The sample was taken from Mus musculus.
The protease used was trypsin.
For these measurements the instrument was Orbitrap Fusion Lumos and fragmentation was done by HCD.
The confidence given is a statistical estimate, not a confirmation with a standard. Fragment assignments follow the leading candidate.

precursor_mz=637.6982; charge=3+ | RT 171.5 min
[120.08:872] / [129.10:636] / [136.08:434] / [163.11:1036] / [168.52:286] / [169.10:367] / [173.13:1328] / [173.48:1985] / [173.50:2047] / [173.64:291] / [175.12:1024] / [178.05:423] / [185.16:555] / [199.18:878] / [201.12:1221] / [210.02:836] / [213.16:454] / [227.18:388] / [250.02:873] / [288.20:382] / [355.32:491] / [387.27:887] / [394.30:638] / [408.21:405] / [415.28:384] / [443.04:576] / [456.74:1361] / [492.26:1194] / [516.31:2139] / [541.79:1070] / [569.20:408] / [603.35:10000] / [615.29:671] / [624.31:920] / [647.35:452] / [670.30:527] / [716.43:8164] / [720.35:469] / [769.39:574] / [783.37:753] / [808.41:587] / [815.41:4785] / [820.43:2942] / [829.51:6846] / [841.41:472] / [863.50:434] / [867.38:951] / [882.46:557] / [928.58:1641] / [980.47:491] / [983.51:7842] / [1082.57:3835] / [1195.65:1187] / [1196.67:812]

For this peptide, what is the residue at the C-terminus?
It is arginine (R).

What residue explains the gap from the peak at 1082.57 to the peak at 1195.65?
It works out to 113.08, which fits leucine or isoleucine (L/I) (residue mass 113.08).

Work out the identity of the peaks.
169.10  int(PA)
173.13  a2
175.12  y1
185.16  int(VL-CO)
199.18  int(LL-CO)
201.12  b2
213.16  int(VL)
227.18  int(LL)
288.20  y2
387.27  y3
408.21  b7^2
456.74  b8^2
492.26  b9^2
516.31  y4
541.79  b10^2
603.35  y5
716.43  y6
815.41  b7
829.51  y7
928.58  y8
983.51  b9
1082.57  b10
1195.65  b11

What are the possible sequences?
SLLKEEDPAVLISEVLR [99%]

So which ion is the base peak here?
The signal at m/z 603.35 is annotated y5: the last 5 residues (SEVLR), charge 1+.